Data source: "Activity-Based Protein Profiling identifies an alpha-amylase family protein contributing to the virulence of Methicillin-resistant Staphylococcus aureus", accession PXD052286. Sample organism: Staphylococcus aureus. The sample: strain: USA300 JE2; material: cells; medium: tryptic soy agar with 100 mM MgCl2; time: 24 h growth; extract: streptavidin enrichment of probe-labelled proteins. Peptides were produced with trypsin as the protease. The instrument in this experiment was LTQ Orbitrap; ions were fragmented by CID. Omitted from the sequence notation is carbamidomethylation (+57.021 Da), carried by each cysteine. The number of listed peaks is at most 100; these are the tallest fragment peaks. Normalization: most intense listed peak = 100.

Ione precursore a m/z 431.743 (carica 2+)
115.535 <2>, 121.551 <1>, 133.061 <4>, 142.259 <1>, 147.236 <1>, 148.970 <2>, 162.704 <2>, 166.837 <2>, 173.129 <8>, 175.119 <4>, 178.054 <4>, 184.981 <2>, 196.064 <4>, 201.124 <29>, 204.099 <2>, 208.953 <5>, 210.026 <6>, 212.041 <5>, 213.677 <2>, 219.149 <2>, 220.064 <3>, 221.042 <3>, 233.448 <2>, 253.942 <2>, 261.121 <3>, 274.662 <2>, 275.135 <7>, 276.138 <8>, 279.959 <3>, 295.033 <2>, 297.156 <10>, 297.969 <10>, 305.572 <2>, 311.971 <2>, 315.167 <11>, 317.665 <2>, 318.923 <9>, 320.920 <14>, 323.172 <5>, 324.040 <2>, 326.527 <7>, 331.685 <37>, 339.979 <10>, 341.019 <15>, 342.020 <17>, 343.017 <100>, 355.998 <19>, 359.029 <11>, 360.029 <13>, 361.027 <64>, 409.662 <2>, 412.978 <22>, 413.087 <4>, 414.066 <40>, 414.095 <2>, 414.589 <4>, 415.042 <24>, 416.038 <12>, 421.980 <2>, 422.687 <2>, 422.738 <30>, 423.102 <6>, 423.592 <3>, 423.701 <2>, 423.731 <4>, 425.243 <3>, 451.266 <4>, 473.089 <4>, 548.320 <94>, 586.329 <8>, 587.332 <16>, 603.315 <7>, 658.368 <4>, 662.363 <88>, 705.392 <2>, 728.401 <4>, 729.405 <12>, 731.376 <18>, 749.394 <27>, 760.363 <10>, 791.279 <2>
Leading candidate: ISNPYLR
How sure: 90%
Modified residues: none; Molecular formula: C39H63N11O11; Calculated mass: 861.4709 Da; Backbone bonds with an ion: 5 of 6; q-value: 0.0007; Protein: 4,4'-diaponeurosporene oxygenase (crtP, Q99R73); Protein positions: 178-184; Species: Staphylococcus aureus; Measured neutral mass: 861.471 Da; Residues the ladder does not order: Y5-L6
Annotated peaks: a2 at 173.129 | y1 at 175.119 | b2 at 201.124 | y4(2+) at 274.662 | b3-H2O at 297.156 | b3 at 315.167 | y5-NH3(2+) at 323.172 | y5(2+) at 331.685 | parent-H2O(2+) at 422.738 | y3 at 451.266 | y4 at 548.320 | y5 at 662.363 | y6 at 749.394